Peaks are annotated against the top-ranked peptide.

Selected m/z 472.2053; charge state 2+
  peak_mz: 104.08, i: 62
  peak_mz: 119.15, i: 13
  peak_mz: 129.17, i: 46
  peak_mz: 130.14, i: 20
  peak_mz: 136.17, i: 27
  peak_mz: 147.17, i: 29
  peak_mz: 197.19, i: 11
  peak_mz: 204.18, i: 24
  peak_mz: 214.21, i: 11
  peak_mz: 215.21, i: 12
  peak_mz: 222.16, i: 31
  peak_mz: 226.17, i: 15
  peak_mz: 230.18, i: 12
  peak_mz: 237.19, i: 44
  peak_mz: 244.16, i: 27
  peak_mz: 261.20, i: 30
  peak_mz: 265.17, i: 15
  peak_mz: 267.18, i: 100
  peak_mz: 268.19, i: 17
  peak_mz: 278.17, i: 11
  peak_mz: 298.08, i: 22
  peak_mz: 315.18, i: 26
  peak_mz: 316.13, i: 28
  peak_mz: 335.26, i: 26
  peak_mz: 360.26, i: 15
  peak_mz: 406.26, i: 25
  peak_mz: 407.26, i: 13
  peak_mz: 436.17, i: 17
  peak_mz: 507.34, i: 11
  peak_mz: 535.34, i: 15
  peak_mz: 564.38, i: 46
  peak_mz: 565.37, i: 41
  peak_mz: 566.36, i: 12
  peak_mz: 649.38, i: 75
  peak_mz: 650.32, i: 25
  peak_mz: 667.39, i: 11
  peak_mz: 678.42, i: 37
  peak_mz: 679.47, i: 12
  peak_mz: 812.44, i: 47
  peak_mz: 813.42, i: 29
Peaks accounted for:
129.17,y1-H2O
136.17,Imm-Y
147.17,y1
204.18,y2
267.18,a2
335.26,y3
406.26,y4
535.34,y5
649.38,y6
650.32,y6 13C
812.44,y7
813.42,y7 13C
Candidate: MYNEAMGK
Estimated confidence: very strong, 99%
Formula: C39H62N10O13S2
Monoisotopic mass: 942.3939 Da
Organism: Nitrosopumilus maritimus
Stretches of unproven order: none

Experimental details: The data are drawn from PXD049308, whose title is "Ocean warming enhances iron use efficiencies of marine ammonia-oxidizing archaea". Sample source (organism): Nitrosopumilus maritimus SCM1. Sample conditions: strain: SCM1; material: whole cells; medium: trace metal clean medium with 1 mM ammonia. Proteolytic enzyme: trypsin. Acquisition was done on Orbitrap Fusion. The fragment scans are low resolution (about ±0.5 m/z).